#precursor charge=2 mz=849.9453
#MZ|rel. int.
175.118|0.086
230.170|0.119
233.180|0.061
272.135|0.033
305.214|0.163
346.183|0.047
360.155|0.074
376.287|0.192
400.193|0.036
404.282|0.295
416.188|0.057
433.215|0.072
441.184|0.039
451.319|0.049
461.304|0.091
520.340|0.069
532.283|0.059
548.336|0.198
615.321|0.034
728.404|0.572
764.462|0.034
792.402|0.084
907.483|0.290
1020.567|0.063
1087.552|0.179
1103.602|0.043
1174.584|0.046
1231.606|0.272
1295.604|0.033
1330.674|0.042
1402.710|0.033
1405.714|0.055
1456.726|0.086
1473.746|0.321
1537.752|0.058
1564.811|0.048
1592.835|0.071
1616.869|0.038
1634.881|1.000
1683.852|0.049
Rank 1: [+304.2071]-VGSPFDLM[+15.9949]VSGNR
Match probability: 99%
PTMs: a TMTpro tag on the N-terminus and oxidation on M8
Elemental formula: C67[13C]7H120N18[15N]2O23S
Precursor error: +1.7 ppm
Intensity explained: 59%
Cleavages seen: 9 of 12
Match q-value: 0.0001
Protein match: CD109 antigen (Cd109, Q8R422)
Protein positions: 481-493
Protein's organism: Mus musculus
Neutral mass: 1697.876 Da
Order not fixed by the main ion series: P4-D6, G11-N12
Ion assignments: [(175.118, "y1+"), (272.135, "y2-NH3+"), (305.214, "intact tag"), (346.183, "y3+"), (360.155, "int PFD"), (376.287, "a1+"), (404.282, "b1+"), (416.188, "y4-NH3+"), (433.215, "y4+"), (461.304, "b2+"), (520.340, "a3+"), (532.283, "y5+"), (548.336, "b3+"), (615.321, "y6-CH4SO+"), (728.404, "y7-CH4SO+"), (792.402, "y7+"), (907.483, "b6+"), (1020.567, "b7+"), (1087.552, "y10-CH4SO+"), (1103.602, "b8-CH4SO+"), (1174.584, "y11-CH4SO+"), (1231.606, "y12-CH4SO+"), (1295.604, "y12+")]

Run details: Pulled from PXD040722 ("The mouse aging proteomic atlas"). Sample source (organism): Mus musculus. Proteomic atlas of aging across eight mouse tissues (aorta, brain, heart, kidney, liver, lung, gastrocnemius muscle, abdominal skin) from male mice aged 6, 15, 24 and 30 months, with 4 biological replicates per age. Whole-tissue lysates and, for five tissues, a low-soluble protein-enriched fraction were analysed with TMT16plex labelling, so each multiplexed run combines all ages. Sample details: strain: C57BL/6J; genotype: wild type; mixed in run: ages 6, 15, 24 and 30 months. Protease: trypsin. The mass spectrometer used for acquisition was Orbitrap Fusion Lumos.